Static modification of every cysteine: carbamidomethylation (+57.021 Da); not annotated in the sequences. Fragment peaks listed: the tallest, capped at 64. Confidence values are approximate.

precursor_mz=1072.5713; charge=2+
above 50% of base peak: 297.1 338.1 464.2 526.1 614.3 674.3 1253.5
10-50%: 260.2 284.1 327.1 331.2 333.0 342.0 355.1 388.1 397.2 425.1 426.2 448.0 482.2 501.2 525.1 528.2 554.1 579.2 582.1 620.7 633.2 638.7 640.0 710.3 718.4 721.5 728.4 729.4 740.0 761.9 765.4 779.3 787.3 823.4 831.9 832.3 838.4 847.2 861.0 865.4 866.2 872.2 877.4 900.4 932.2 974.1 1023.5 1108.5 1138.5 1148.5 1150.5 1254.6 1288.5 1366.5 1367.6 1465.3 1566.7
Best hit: (pyro)-QILSGPAQLDDGTHNLLGALK
Certainty: almost certain, 99%
Mods: cyclisation to pyroglutamate on the N-terminus | Error: +0.3 ppm | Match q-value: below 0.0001 | Protein match: IMP dehydrogenase subunit (Tery_3306, Q10ZB2) | Location: 157-177 | Measured neutral mass: 2143.128 Da
Annotated peaks:
y6: 614.3
b5-H2O: 464.2
b3: 338.1
y12: 1253.5
b4: 425.1
y10: 1023.5
b6: 579.2
y3: 331.2
y13: 1366.5
y8: 865.4
y5: 501.2
y2: 260.2
y11: 1138.5
a12: 1150.5
y12 iso1: 1254.6
y16^2+: 832.3
y7: 728.4
y7-H2O: 710.3
y13 iso1: 1367.6
b7-NH3: 633.2
y4: 388.1
a4: 397.2
b5: 482.2

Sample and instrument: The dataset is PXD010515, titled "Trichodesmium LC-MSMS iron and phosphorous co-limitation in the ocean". Derived from Trichodesmium erythraeum IMS101. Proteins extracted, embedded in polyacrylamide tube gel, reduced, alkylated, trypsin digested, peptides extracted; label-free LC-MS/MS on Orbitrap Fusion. Sample conditions: strain: IMS101. Protein digestion was performed with trypsin. Acquisition instrument: Orbitrap Fusion. The fragment scans are low resolution (about ±0.5 m/z).